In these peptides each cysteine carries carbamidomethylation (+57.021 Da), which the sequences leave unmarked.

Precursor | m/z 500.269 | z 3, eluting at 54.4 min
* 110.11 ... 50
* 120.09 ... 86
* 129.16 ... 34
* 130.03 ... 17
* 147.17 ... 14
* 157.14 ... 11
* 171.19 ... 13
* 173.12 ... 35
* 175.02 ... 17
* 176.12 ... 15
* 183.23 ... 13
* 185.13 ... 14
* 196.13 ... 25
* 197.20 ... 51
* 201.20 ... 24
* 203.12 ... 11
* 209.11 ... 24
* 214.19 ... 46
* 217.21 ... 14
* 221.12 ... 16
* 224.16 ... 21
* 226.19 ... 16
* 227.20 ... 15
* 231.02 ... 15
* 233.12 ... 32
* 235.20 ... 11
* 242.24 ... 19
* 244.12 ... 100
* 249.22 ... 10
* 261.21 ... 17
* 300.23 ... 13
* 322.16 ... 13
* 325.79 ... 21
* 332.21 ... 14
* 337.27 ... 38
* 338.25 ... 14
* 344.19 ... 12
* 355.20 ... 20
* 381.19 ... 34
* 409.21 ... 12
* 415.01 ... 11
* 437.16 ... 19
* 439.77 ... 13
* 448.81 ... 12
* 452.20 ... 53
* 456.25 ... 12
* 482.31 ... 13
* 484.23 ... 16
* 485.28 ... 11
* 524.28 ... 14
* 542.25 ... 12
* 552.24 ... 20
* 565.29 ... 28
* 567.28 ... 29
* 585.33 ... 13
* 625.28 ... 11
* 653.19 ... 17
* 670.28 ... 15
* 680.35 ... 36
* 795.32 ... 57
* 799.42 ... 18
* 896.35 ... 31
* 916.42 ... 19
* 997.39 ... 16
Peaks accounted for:
147.17: y1
244.12: y2
381.19: y3
452.20: y4
565.29: y5
680.35: y6
795.32: y7
896.35: y8
448.81: y8 2+
997.39: y9
242.24: b2
355.20: b3
524.28: b9 2+
129.16: y1-H2O
337.27: b3-H2O
484.23: b4-H2O
585.33: b5-H2O
916.42: b8-H2O
214.19: a2
110.11: imm. H
120.09: imm. F
Candidates, best first:
* QILFTTDDIAHPK	0.99
Modified residues: none | Elemental formula: C68H107N17O21 | Calculated mass: 1497.7827 Da | Order not shown by the fragments: Q1-I2

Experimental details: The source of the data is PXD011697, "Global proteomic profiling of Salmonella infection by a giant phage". The sample was taken from Salmonella phage SPN3US. Sample conditions: material: cells; medium: M9CA medium with glucose. The peptides result from digestion with trypsin. The measurements were made on Orbitrap Fusion Lumos. Fragment tolerance: 0.5 m/z.